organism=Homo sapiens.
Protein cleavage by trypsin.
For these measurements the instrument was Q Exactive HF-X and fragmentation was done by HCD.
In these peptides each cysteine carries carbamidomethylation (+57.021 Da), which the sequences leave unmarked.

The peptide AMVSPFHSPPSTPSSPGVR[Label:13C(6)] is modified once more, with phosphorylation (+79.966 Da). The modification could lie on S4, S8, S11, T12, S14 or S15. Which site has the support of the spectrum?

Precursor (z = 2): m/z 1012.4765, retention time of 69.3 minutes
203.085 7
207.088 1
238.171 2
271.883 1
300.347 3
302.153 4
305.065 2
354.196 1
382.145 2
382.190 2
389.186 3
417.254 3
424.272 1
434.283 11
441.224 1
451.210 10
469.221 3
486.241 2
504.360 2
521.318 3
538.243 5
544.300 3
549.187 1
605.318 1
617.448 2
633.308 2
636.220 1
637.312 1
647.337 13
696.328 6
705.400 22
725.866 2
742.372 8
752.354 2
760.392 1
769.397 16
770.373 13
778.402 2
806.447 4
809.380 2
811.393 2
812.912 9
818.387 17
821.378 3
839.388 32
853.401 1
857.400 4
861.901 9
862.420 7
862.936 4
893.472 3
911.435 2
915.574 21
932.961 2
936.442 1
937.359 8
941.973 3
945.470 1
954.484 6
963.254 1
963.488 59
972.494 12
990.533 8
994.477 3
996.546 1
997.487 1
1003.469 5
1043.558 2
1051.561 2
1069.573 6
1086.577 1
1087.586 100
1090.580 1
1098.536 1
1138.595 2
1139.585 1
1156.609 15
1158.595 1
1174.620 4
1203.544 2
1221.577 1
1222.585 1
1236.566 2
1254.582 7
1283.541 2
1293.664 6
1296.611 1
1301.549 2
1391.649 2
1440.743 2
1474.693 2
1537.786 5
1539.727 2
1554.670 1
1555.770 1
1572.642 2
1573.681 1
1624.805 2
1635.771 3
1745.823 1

AMVSPFHS[Phospho]PPSTPSSPGVR[Label:13C(6)], with S8 as the site. The modification must be on S8, not on S11, to fit b8 at 937.359, y10 at 990.533 and y11 at 1087.586. The evidence from b7 at 770.373, y15++ at 818.387 and y12 at 1254.582 fits S8 and not S4. Judged by b8 at 937.359, y10 at 990.533 and y11 at 1087.586, the fit is to S8 and not to T12.

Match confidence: 0.99
What each peak is: 434.283 -> y4, 521.318 -> y5, 705.400 -> y7, 806.447 -> y8, 893.472 -> y9, 990.533 -> y10, 1087.586 -> y11, 544.300 -> y11++, 1254.582 -> y12, 1391.649 -> y13, 696.328 -> y13++, 1635.771 -> y15, 818.387 -> y15++, 861.901 -> y16++, 911.435 -> y17++, 203.085 -> b2, 302.153 -> b3, 389.186 -> b4, 486.241 -> b5, 633.308 -> b6, 770.373 -> b7, 937.359 -> b8, 417.254 -> y4-NH3, 1069.573 -> y11-H2O, 1156.609 -> y12-H3PO4, 1236.566 -> y12-H2O, 1293.664 -> y13-H3PO4, 647.337 -> y13-H3PO4++, 1440.743 -> y14-H3PO4, 1537.786 -> y15-H3PO4, 769.397 -> y15-H3PO4++, 809.380 -> y15-H2O++, 1624.805 -> y16-H3PO4, 812.912 -> y16-H3PO4++, 853.401 -> y16-NH3++, 752.354 -> b7-H2O, 839.388 -> b8-H3PO4, 936.442 -> b9-H3PO4, 1221.577 -> b12-H3PO4, 1301.549 -> b12-H2O, 1572.642 -> b15-H2O, 1745.823 -> b18-H3PO4, 742.372 -> a7, 963.488 -> precursor-H3PO4++, 1003.469 -> precursor-H2O++, 305.065 -> internal-HS[Phospho], 382.190 -> internal-PFH, 469.221 -> internal-SPFH, 549.187 -> internal-PFHS[Phospho], 1222.585 -> b12-H3PO4 M+1